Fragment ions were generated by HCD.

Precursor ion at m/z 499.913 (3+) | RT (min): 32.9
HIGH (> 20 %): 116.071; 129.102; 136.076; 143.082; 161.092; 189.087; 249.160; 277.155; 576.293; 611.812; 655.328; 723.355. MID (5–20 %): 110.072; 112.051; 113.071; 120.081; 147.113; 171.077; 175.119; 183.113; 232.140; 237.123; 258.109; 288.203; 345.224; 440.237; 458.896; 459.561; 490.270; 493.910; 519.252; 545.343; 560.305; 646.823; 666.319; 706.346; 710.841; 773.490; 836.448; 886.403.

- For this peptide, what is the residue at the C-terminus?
  It is arginine (R).

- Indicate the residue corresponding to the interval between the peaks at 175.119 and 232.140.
  Gap 57.021: glycine (G), residue mass 57.021.

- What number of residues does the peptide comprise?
  Its length is 14 residues.

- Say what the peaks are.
  175.119 y1 +R; 232.140 y2 +G; 345.224 y3 +L; 545.343 y5 +SL; 490.270 y8++ +RYD; 576.293 y10++ +GD; 611.812 y11++ +A; 655.328 y12++ +S; 189.087 b2 +ST; 171.077 b2-H2O; 258.109 b3-H2O; 161.092 a2; 493.910 parent-H2O+++; 136.076 imm. Y

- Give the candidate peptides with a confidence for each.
  #1 STSAGDRYDSLLGR: confident, 99%

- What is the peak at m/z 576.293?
  The identity of the m/z 576.293 peak is y10++: the last 10 residues (GDRYDSLLGR), charge 2+.